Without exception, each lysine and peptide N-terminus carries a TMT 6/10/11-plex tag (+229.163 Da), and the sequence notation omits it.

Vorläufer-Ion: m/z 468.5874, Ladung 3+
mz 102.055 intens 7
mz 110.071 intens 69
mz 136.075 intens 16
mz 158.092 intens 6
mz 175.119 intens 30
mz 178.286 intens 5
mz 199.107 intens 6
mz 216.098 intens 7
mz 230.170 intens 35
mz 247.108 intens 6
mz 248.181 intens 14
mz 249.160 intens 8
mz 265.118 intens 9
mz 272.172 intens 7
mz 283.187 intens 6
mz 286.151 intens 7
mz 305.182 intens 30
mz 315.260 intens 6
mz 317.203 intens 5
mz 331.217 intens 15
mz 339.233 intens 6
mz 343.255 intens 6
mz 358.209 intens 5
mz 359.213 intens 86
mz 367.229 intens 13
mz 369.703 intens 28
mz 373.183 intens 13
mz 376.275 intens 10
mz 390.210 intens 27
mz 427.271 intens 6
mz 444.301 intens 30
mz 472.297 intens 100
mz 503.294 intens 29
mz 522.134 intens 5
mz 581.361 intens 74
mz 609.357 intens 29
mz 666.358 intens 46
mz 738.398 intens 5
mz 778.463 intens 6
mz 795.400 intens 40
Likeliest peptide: EIHEYLSQR [99%]
Mods: only the fixed ones; Chemical formula: C59[13C]4H99N16[15N]O19; Precursor error: -0.3 ppm; Matched intensity: 85%; Bonds covered: 7 of 8; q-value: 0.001; Precursor neutral mass: 1402.740 Da; Residues the ladder does not order: S7-Q8
Peak assignments: 472.30 b2, 359.21 b1, 581.36 a3, 110.07 H immonium, 666.36 y5, 795.40 y6, 230.17 intact tag, 305.18 b3(2+), 444.30 a2, 175.12 y1, 609.36 b3, 503.29 y4, 369.70 b4(2+), 390.21 y3, 136.08 Y immonium, 331.22 a1, 373.18 y3-17, 216.10 int. SQ, 102.06 E immonium, 286.15 y2-17, 158.09 y1-17, 738.40 b4

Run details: The sample material stems from Canis lupus familiaris. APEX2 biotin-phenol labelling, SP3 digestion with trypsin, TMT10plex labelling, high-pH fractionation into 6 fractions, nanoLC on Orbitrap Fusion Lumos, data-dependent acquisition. Conditions of this sample: strain: MDCK-II. The proteins were cleaved with trypsin. Analysis was carried out on Orbitrap Fusion Lumos.